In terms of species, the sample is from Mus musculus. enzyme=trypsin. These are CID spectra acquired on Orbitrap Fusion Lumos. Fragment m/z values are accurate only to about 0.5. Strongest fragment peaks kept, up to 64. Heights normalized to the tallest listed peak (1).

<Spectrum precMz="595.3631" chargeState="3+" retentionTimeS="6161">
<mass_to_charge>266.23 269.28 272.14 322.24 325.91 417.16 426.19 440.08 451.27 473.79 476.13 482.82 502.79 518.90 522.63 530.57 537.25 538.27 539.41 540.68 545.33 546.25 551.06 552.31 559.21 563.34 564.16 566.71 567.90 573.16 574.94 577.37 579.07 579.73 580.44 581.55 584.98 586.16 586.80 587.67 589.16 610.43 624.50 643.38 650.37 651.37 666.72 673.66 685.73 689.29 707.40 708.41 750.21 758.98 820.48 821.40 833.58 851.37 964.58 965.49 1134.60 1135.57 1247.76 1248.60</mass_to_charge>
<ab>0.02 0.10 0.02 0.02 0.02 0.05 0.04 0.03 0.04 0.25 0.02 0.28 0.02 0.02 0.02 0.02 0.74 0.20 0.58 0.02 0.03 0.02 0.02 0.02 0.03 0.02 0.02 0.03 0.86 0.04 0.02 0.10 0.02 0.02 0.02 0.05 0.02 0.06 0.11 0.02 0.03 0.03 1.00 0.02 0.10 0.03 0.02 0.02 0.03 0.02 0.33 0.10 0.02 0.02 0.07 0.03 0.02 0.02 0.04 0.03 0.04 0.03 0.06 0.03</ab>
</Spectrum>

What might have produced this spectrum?
- [TMTpro]-LGQFTLIGIPPAPR - 0.99

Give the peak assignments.
269.28 (y5++), 272.14 (y2), 473.79 (b6-H2O++), 482.82 (b6++), 537.25 (y5), 538.27 (y5 iso1), 539.41 (b7++), 567.90 (b8++), 624.50 (b9++), 650.37 (y6), 651.37 (y6 iso1), 707.40 (y7), 708.41 (y7 iso1), 820.48 (y8), 821.40 (y8 iso1), 964.58 (b6), 965.49 (b6 iso1), 1134.60 (b8), 1135.57 (b8 iso1), 1247.76 (b9), 1248.60 (b9 iso1)